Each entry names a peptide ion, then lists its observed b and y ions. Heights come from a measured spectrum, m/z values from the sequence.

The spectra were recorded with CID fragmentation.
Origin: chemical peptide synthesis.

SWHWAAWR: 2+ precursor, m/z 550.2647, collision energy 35
274.119	30	b2+
361.198	40	y2+
411.178	170	b3+
413.709	999	y6++
432.235	70	y3+
503.272	210	y4+
506.749	30	y7++
597.257	70	b4+
668.294	40	b5+
689.352	440	y5+
739.331	30	b6+
826.411	160	y6+
925.410	20	b7+

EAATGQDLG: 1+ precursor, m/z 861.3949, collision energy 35
373.172	38	b4+
430.193	13	b5+
432.209	63	y4+
489.230	101	y5+
558.252	164	b6+
590.278	480	y6+
661.315	316	y7+
673.279	303	b7+
732.352	38	y8+
786.363	999	b8+

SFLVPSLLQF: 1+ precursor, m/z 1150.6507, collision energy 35
447.260	30	b4+
520.313	10	y4+
631.345	20	b6+
704.398	999	y6+
744.429	120	b7+
803.466	140	y7+
857.513	200	b8+
916.550	40	y8+
985.572	579	b9+

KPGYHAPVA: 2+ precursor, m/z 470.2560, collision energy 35
226.155	20	b2+
286.176	190	y3+
327.672	20	b6++
357.213	60	y4+
376.198	150	b7++
406.208	50	y8++
425.732	999	b8++
446.240	20	b4+
494.272	20	y5+
583.299	70	b5+
654.336	300	b6+
714.357	30	y7+
811.410	90	y8+

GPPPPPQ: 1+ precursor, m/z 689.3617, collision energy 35
244.129	20	y2+
341.182	190	y3+
349.187	10	b4+
438.235	80	y4+
446.240	20	b5+
535.287	999	y5+
543.293	10	b6+

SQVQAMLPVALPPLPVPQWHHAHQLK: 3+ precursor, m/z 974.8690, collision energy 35
514.262	10	b5+
641.334	20	y10++
645.302	20	b6+
739.394	20	y12++
758.387	80	b7+
855.439	10	b8+
870.469	20	y7+
892.989	400	y15++
949.531	70	y16++
954.508	20	b9+
1025.545	20	b10+
1034.584	20	y18++
1083.110	999	y19++
1138.629	40	b11+
1139.652	200	y20++
1205.172	120	y21++
1240.691	110	y22++
1281.660	10	y10+
1304.720	70	y23++
1332.734	20	b13+

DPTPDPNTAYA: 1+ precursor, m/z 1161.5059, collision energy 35
411.187	30	b4+
526.214	40	b5+
623.267	30	b6+
636.299	599	y6+
737.310	90	b7+
838.358	150	b8+
848.378	979	y8+
909.395	759	b9+
949.426	350	y9+
1046.479	80	y10+
1072.458	999	b10+

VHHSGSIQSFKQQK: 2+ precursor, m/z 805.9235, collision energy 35
237.135	77	b2+
275.171	38	y2+
374.194	115	b3+
403.230	51	y3+
447.246	26	y7++
461.226	13	b4+
518.247	26	b5+
531.325	64	y4+
575.814	26	y10++
619.330	77	y11++
668.841	64	b12++
678.393	320	y5+
687.860	999	y12++
718.363	26	b7+
732.871	397	b13++
756.389	359	y13++
765.425	243	y6+
846.422	141	b8+
893.484	115	y7+
933.454	13	b9+
1006.568	77	y8+
1080.522	128	b10+
1093.600	51	y9+
1150.621	282	y10+
1208.617	179	b11+
1237.654	397	y11+
1336.676	38	b12+
1374.712	243	y12+

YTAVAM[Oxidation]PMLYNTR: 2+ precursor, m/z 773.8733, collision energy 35
276.167	10	y2+
336.155	40	b3+
390.210	80	y3+
435.224	70	b4+
506.261	60	b5+
521.246	30	y8++
553.273	160	y4+
556.765	60	y9++
606.299	40	y10++
641.818	130	y11++
653.296	280	b6+
666.357	60	y5+
692.342	20	y12++
750.349	20	b7+
797.397	20	y6+
881.390	30	b8+
894.450	999	y7+
994.474	90	b9+
1041.486	370	y8+
1112.523	470	y9+
1157.537	40	b10+
1211.591	70	y10+
1271.580	10	b11+
1282.628	40	y11+
1372.628	20	b12+

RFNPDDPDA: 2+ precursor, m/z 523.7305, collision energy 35
205.082	20	y2+
302.135	500	y3+
304.177	30	b2+
373.167	10	b6++
417.162	100	y4+
418.220	350	b3+
421.693	60	b7++
479.207	509	b8++
515.273	160	b4+
629.241	250	y6+
630.299	160	b5+
743.284	40	y7+
745.326	999	b6+
842.379	30	b7+
957.406	60	b8+

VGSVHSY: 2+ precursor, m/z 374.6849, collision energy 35
157.097	320	b2+
182.081	230	y1+
244.129	60	b3+
269.113	170	y2+
284.148	20	b6++
296.640	90	y5++
325.151	40	y6++
343.198	30	b4+
406.172	100	y3+
480.257	160	b5+
505.241	110	y4+
567.289	70	b6+
592.273	859	y5+
649.294	999	y6+

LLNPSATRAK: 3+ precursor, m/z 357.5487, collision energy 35
147.113	10	y1+
227.175	130	b2+
317.188	10	y6++
341.218	40	b3+
365.714	80	y7++
422.735	999	y8++
427.248	20	b8++
479.277	160	y9++
546.336	10	y5+